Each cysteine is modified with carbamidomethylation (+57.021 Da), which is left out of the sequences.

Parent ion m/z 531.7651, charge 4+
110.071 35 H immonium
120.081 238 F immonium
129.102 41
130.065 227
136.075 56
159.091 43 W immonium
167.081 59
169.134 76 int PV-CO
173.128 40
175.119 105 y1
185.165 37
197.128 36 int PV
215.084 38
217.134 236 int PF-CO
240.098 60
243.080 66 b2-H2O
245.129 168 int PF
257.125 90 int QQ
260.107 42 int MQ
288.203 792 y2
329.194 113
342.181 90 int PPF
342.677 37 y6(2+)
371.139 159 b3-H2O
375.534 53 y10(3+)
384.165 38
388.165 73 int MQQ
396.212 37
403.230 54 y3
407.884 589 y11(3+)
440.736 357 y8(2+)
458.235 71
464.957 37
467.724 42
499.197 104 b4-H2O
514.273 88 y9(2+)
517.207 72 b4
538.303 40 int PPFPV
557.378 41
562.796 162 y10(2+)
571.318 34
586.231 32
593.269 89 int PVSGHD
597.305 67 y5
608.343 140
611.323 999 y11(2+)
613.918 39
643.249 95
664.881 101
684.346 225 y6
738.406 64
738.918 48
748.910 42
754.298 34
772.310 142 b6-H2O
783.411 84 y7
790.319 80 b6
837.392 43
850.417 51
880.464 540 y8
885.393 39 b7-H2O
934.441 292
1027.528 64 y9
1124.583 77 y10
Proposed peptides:
1. EMQQWSIPPFPVSGHDIR, 0.99
Modified residues: none; Calculated monoisotopic mass: 2123.0258 Da; Precursor error: +2.6 ppm; Explained intensity: 76%; Cleavages seen: 12 of 17; From protein: CCA tRNA nucleotidyltransferase 1, mitochondrial (TRNT1, Q96Q11); Residues: 377-394

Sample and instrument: The sample analysed here came from Homo sapiens. The peptides result from digestion with trypsin. Ion dissociation was performed by HCD.